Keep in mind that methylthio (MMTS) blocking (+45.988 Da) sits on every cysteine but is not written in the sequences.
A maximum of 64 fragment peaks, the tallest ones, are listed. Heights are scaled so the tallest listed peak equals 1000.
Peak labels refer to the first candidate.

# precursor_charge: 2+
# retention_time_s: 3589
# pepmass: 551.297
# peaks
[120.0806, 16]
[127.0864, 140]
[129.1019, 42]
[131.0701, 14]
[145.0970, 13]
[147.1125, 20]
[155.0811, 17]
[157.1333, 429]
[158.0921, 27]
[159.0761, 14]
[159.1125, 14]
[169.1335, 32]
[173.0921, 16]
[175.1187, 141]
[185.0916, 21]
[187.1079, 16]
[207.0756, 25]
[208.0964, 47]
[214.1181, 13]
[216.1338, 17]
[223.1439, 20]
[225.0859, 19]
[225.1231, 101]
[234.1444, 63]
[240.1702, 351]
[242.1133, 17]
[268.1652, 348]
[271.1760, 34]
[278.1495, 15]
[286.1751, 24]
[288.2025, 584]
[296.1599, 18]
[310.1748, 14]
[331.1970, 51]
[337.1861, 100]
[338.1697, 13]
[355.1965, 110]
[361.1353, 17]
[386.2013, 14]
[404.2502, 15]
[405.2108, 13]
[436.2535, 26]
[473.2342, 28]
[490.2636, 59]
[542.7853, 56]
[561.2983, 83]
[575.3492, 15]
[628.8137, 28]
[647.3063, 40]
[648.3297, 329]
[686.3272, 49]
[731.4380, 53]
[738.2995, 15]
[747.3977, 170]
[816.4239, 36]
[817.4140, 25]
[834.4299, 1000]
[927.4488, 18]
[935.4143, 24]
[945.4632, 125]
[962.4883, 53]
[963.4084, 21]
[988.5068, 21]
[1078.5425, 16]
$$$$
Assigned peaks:
ion	m/z
y1-NH3	158.09
int SA	159.08
int SV-CO	159.11
y1	175.12
int SV	187.11
a2	240.17
b2	268.17
y2-NH3	271.18
y2	288.20
b3-H2O	337.19
b3-NH3	338.17
b3	355.20
int SASD	361.14
y3-NH3	386.20
b4-H2O	436.25
y4-NH3	473.23
y4	490.26
precursor-NH3++	542.79
y5	561.30
y6	648.33
y7	747.40
y8-H2O	816.42
y8	834.43
y9-NH3	945.46
y9	962.49
Likeliest peptide: (+26)-IQSVSASDLR - fairly confident, 90%
Mods: an acetaldehyde adduct on the N-terminus
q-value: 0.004
Protein: dynamin GTPase (AXG93_1838s1110, A0A176WGT2)
Taxon: Marchantia polymorpha
Order not fixed by the main ion series: S7-D8

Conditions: organism=Marchantia polymorpha. Protease: trypsin. The fragmentation method was HCD, and the measurements were made on Orbitrap Exploris 480.